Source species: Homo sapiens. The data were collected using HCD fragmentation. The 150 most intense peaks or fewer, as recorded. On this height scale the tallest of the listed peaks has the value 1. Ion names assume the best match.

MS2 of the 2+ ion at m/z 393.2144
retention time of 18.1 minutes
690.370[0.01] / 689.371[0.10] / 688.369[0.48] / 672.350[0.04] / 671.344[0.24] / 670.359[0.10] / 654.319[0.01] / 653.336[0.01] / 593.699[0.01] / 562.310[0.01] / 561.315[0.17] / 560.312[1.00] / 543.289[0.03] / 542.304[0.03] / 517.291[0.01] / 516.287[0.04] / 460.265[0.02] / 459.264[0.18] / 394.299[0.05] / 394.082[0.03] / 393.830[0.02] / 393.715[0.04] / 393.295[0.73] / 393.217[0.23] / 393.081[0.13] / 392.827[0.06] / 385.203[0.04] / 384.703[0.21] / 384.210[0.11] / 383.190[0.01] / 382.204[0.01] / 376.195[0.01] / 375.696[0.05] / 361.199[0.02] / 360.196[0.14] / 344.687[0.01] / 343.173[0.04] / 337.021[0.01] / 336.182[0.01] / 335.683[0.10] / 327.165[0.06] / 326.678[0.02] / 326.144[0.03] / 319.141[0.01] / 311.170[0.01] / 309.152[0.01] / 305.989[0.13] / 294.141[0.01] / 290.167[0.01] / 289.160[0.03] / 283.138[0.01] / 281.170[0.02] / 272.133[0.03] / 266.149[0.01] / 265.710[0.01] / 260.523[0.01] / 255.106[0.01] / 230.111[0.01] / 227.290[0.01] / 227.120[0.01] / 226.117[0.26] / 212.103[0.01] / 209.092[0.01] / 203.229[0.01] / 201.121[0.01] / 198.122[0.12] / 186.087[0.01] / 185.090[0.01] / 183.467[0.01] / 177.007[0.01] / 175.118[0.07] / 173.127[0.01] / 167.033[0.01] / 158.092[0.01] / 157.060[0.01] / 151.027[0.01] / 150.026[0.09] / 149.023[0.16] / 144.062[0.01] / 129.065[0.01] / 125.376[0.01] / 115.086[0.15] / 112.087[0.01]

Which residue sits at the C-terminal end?
R, arginine.

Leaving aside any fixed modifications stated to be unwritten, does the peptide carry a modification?
Nope.

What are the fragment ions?
mz,ion
560.312,y5
688.369,y6
226.117,b2
671.344,y6-17
393.217,prec^2+
384.703,prec-17^2+
459.264,y4
561.315,y5 isotope
360.196,y3
198.122,a2
384.210,prec-18^2+
670.359,y6-18
689.371,y6 isotope
335.683,y6-18^2+
175.118,y1
327.165,b3
672.350,y6-17 isotope
343.173,y3-17
393.715,prec^2+ isotope
385.203,prec-17^2+ isotope
272.133,y2-17
543.289,y5-17
542.304,y5-18
289.160,y2
361.199,y3 isotope
460.265,y4 isotope
336.182,y6-18^2+ isotope
227.120,b2 isotope
690.370,y6 2nd isotope
309.152,b3-18
344.687,y6^2+
230.111,internal QT
158.092,y1-17
173.127,internal TV-28
212.103,internal QT-18
112.087,imm. R-17
201.121,internal TV
209.092,b2-17
186.087,internal AN

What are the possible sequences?
PQTVANR, confident, 99%